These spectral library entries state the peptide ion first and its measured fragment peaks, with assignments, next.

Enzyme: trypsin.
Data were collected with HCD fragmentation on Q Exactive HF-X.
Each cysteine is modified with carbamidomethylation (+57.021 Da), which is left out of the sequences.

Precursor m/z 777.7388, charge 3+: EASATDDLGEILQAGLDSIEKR
    102.057 (17%) a1
    131.083 (20%) internal AS-CO
    155.084 (30%)
    157.136 (10%)
    159.079 (25%) internal AS
    173.094 (76%) a2
    175.121 (20%) y1
    183.079 (35%) b2-H2O
    185.131 (9%)
    201.090 (50%) b2
    242.116 (19%)
    242.153 (10%) internal LQ
    252.101 (13%)
    260.127 (11%) a3
    270.112 (64%) b3-H2O
    288.123 (19%) b3
    295.144 (25%)
    299.175 (11%)
    300.158 (15%) internal LGE
    300.948 (13%)
    303.218 (25%) y2
    313.155 (24%)
    323.139 (30%)
    332.113 (20%) internal TDD
    341.150 (31%) b4-H2O
    413.246 (9%) internal LGEI
    424.188 (20%)
    432.263 (11%) y3
    442.199 (31%) b5-H2O
    459.265 (10%) y8++
    490.181 (9%)
    494.779 (8%) y9++
    530.213 (11%)
    550.299 (11%) y10-NH3++
    558.813 (10%) y10++
    615.356 (25%) y11++
    631.264 (10%)
    632.380 (30%) y5
    654.245 (10%)
    671.895 (19%) y12++
    672.411 (13%)
    705.041 (11%)
    705.371 (16%)
    736.417 (12%) y13++
    747.411 (20%) y6
    764.930 (85%) y14++
    821.472 (43%) y15++
    860.496 (9%) y7
    878.987 (37%) y16++
    917.517 (65%) y8
    929.542 (9%)
    930.548 (13%)
    936.503 (75%) y17++
    987.028 (100%) y18++
    988.550 (63%) y9
    989.568 (28%)
    1022.543 (28%) y19++
    1023.559 (13%)
    1057.553 (9%) y20-NH3++
    1066.061 (54%) y20++
    1099.590 (10%) y10-NH3
    1116.615 (46%) y10
    1229.701 (43%) y11
    1342.783 (13%) y12
Certainty: 0.99

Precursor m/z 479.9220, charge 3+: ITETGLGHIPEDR
    102.057 (10%) Imm-E
    110.073 (17%) Imm-H
    120.083 (8%)
    129.104 (62%)
    130.088 (36%)
    136.078 (33%)
    142.125 (18%)
    143.119 (7%)
    147.115 (62%)
    159.094 (35%)
    168.079 (8%)
    169.063 (7%)
    171.115 (7%)
    175.121 (25%) y1
    186.090 (7%)
    187.147 (38%) a2
    197.131 (12%) b2-H2O
    199.183 (13%)
    201.126 (17%)
    203.105 (14%)
    215.142 (24%) b2
    231.100 (15%)
    283.108 (16%)
    290.150 (22%) y2
    308.175 (6%) internal LGH
    310.180 (36%)
    316.169 (7%)
    333.197 (49%)
    334.188 (6%)
    369.180 (10%)
    381.219 (11%)
    396.193 (11%)
    412.212 (12%) y7++
    444.232 (8%)
    470.780 (9%)
    497.265 (14%) y9++
    516.248 (100%) y4
    547.790 (27%) y10++
    563.290 (22%)
    577.280 (7%)
    579.334 (7%)
    582.267 (11%)
    595.292 (8%)
    598.291 (8%)
    603.306 (14%) y11-H2O++
    608.276 (11%)
    612.312 (19%) y11++
    626.286 (49%)
    629.334 (24%) y5
    631.388 (8%)
    646.378 (8%)
    653.831 (6%) y12-H2O++
    662.836 (30%) y12++
    696.341 (10%)
    708.377 (6%)
    732.365 (6%)
    766.394 (13%) y6
    784.371 (7%)
    791.407 (8%)
    809.431 (7%) b8
    812.364 (9%)
    823.417 (28%) y7
    993.523 (7%) y9
    1094.571 (7%) y10
Certainty: 0.99

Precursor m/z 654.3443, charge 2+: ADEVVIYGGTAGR
    101.073 (7%)
    102.057 (10%) Imm-E
    120.083 (17%)
    129.104 (100%)
    130.089 (13%)
    136.078 (31%) Imm-Y
    147.115 (32%)
    157.136 (15%)
    158.095 (9%) y1-NH3
    175.122 (19%) y1
    183.115 (18%)
    185.131 (15%)
    186.090 (12%)
    187.074 (20%) b2
    200.142 (11%)
    211.111 (14%)
    222.127 (11%)
    228.137 (58%)
    229.120 (9%)
    240.138 (61%)
    249.102 (9%)
    249.163 (19%)
    294.185 (36%)
    299.176 (19%)
    304.166 (7%)
    315.134 (10%)
    315.171 (8%)
    316.118 (42%) b3
    344.150 (8%) internal DEV
    383.198 (9%)
    387.192 (9%) a4
    404.234 (9%) y4
    405.221 (9%)
    415.187 (32%) b4
    422.246 (11%)
    451.237 (13%)
    461.249 (7%) y5
    514.260 (15%) b5
    518.275 (33%) y6
    579.297 (7%)
    589.351 (19%)
    627.349 (7%) b6
    635.861 (11%)
    636.320 (60%)
    644.867 (67%)
    649.379 (15%)
    650.379 (19%)
    681.340 (56%) y7
    762.462 (11%)
    763.463 (17%)
    767.361 (23%)
    794.425 (59%) y8
    842.868 (7%)
    881.405 (53%)
    891.528 (13%)
    893.497 (43%) y9
    923.460 (7%)
    992.586 (14%)
    1010.450 (35%)
    1048.595 (15%)
    1049.595 (54%)
    1081.488 (61%)
    1195.533 (20%)
    1206.498 (11%)
Certainty: 0.99